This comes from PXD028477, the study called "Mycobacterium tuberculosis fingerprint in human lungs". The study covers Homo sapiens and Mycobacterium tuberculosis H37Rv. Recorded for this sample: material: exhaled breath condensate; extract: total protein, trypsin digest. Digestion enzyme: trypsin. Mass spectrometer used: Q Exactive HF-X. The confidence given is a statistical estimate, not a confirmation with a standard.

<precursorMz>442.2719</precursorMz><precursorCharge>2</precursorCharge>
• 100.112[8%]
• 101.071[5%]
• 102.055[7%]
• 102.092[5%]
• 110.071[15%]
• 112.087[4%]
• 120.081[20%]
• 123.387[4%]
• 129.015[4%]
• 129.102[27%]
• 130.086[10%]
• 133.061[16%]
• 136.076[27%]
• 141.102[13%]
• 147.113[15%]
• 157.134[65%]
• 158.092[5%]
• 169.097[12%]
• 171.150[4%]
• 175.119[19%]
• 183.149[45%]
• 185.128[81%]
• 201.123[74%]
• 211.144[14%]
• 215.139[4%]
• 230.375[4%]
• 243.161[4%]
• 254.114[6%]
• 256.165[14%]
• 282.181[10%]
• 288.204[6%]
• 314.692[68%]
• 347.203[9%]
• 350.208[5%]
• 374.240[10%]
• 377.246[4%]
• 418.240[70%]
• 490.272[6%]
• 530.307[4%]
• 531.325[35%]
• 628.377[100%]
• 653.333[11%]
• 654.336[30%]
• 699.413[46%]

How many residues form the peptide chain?
Peptide length = 9 residues.

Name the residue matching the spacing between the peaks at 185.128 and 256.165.
gap=71.037; residue=alanine (A); residue mass=71.037

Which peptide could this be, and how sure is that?
- ALAPIAATR, high

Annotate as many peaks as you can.
112.087: R-NH3 immonium
141.102: internal AP-CO
157.134: a2
158.092: y1-NH3
169.097: internal AP
175.119: y1
183.149: internal PI-CO
185.128: b2
211.144: internal PI
256.165: b3
282.181: internal LAP
314.692: y6 2+
347.203: y3
350.208: y7 2+
418.240: y4
531.325: y5
628.377: y6
699.413: y7

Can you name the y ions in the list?
y1, y3, y4, y5, y6 and y7.

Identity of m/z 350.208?
The peak at m/z 350.208 is assigned to y7 2+, which represents the last 7 residues (APIAATR), charge 2+.